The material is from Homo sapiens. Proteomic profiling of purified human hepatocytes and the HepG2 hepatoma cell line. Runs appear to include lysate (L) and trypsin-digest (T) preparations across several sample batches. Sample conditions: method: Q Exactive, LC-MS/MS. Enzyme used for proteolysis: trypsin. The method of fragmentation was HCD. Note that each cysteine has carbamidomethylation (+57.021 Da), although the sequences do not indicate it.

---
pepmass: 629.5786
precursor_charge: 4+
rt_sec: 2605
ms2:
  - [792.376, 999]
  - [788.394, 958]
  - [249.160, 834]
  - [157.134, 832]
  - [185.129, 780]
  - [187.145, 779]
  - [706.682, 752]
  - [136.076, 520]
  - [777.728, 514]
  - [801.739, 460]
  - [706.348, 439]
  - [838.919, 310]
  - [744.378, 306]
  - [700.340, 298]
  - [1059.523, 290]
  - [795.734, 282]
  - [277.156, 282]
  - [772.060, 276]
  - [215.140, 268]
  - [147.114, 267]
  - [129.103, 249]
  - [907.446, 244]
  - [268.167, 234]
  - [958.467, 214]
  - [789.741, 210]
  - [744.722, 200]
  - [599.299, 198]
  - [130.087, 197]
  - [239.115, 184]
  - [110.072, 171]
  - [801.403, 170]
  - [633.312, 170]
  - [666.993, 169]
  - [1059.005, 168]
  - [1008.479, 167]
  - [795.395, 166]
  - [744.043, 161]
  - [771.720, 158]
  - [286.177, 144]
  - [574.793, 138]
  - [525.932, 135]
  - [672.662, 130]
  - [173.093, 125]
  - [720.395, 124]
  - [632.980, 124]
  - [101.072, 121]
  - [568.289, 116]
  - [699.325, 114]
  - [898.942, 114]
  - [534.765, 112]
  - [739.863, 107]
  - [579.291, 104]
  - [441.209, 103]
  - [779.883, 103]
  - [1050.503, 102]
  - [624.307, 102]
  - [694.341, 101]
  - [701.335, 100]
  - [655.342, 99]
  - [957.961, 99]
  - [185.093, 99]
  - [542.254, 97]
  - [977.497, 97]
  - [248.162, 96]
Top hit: IATITTTHTPSQQGTQETRNTTK, probability 0.99
Mods: none | Elemental formula: C103H175N33O40 | Mass error: +7.1 ppm | Bonds covered: 15 of 22 | Protein's organism: Homo sapiens | Observed mass: 2514.285 Da | Order not fixed by the main ion series: S11-Q13, G14-T15, Q16-E17, T18-T21
Identified fragments: 101.072 [Imm-Q], 110.072 [Imm-H], 129.103 [y1-H2O], 130.087 [y1-NH3], 147.114 [y1], 157.134 [a2], 173.093 [int(AT)], 185.093 [int(PS)], 185.129 [b2], 187.145 [int(TI-CO)], 215.140 [int(TI)], 239.115 [int(TH)], 248.162 [y2], 268.167 [b3-H2O], 286.177 [b3], 441.209 [int(TTTH)], 525.932 [y14^3+], 568.289 [y10^2+], 672.662 [y18^3+], 706.348 [y19^3+], 706.682 [y19^3+ M+1], 720.395 [y6], 739.863 [y13^2+], 744.043 [y20^3+], 744.378 [y20^3+ M+1], 777.728 [y21^3+], 779.883 [y14-NH3^2+], 788.394 [y14^2+], 801.403 [y22^3+], 801.739 [y22^3+ M+1], 838.919 [y15^2+], 898.942 [y16-NH3^2+], 907.446 [y16^2+], 957.961 [y17^2+], 958.467 [y17^2+ M+1], 977.497 [y8], 1008.479 [y18^2+], 1050.503 [y19-NH3^2+], 1059.005 [y19^2+]